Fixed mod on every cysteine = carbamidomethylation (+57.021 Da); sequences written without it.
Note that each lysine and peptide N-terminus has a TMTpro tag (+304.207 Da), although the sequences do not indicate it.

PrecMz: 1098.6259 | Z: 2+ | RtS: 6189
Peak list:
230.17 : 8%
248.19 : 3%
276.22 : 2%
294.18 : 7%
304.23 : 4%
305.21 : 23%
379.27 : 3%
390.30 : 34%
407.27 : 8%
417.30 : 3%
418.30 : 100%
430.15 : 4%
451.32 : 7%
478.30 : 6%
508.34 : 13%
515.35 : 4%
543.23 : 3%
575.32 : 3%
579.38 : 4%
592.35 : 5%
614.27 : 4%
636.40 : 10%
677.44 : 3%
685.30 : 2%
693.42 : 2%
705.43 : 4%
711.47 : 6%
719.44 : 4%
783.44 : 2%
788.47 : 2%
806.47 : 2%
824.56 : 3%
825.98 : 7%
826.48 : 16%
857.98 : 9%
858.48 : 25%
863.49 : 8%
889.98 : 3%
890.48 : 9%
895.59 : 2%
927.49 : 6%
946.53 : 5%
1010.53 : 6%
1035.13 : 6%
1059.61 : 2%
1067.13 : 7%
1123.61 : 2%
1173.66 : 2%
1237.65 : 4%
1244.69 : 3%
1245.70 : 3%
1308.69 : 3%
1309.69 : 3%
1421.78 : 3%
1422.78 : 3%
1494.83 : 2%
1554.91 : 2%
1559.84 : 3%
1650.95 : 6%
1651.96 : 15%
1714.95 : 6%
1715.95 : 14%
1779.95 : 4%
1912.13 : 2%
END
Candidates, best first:
  LPPVLANLM(ox)GSM(ox)GAGK (confidence 99%)
Modified residues: oxidation on M9 and oxidation on M12 | Elemental formula: C84[13C]14H168N20[15N]4O27S2 | Calculated mass: 2195.2303 Da | Error: +3.1 ppm | Explained intensity: 61% | Organism: Homo sapiens | Neutral mass: 2195.237 Da | Stretches of unproven order: P3-V4, N7-M9, G10-S11
What each peak is: y1 = 451.32, y2 = 508.34, y3 = 579.38, y4 = 636.40, y5 = 783.44, y7 = 927.49, y15(2+) = 889.98, b1 = 418.30, b2 = 515.35, b4 = 711.47, b5 = 824.56, b6 = 895.59, y5-64 = 719.44, y6-64 = 806.47, y7-64 = 863.49, y8-64 = 1010.53, y9-64 = 1123.61, y10-64 = 1237.65, y11-64 = 1308.69, y12-64 = 1421.78, y15-64 = 1714.95, y15-64(2+) = 857.98, a1 = 390.30, PPV internal = 294.18, PPVL internal = 407.27, PPVLA internal = 478.30, PPVLAN internal = 592.35, intact tag = 305.21, y11-64 iso1 = 1309.69, y12-64 iso1 = 1422.78

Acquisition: Recorded for this sample: organism: Homo sapiens; influenza A virus; strain: A549; material: cells; fraction: F13. Protease used: trypsin. Precursors were fragmented using HCD.